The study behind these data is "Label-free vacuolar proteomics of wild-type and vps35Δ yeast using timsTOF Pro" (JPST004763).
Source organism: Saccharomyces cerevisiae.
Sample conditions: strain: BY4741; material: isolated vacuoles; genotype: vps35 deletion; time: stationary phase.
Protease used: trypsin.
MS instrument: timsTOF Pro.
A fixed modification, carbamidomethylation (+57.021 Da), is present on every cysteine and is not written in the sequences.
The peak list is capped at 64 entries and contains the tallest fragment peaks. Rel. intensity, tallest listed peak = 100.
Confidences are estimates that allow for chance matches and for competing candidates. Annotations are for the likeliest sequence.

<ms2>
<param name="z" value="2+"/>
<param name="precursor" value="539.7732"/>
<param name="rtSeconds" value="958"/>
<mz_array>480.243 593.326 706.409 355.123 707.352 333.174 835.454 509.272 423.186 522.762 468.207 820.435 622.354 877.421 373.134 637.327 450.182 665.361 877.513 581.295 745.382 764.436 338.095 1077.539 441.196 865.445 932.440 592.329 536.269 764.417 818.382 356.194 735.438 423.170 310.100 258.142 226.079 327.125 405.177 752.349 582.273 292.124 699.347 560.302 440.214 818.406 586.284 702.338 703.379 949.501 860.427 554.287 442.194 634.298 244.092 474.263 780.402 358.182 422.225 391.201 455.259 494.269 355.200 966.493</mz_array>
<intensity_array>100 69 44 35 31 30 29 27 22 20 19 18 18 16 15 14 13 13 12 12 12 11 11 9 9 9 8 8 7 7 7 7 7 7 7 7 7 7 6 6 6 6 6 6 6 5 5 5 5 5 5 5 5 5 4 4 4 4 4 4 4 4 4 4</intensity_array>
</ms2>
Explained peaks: {"333.174": "y3", "480.243": "y4", "593.326": "y5", "706.409": "y6", "835.454": "y7", "949.501": "y8", "244.092": "b2", "373.134": "b3", "932.440": "b8", "258.142": "y2-H2O", "226.079": "b2-H2O", "355.123": "b3-H2O", "468.207": "b4-H2O", "581.295": "b5-H2O", "582.273": "b5-NH3"}
Interpretation: ENELLFGEK
How sure: high, 99%
Molecular formula: C48H75N11O17
Precursor mass error: -2.2 ppm
Intensity explained: 47%
Cleavages seen: 7 of 8
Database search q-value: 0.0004
Source protein: Condensin complex subunit 1 (YCS4, Q06156)
Species: Saccharomyces cerevisiae
Neutral mass: 1077.532 Da
Order not shown by the fragments: G7-E8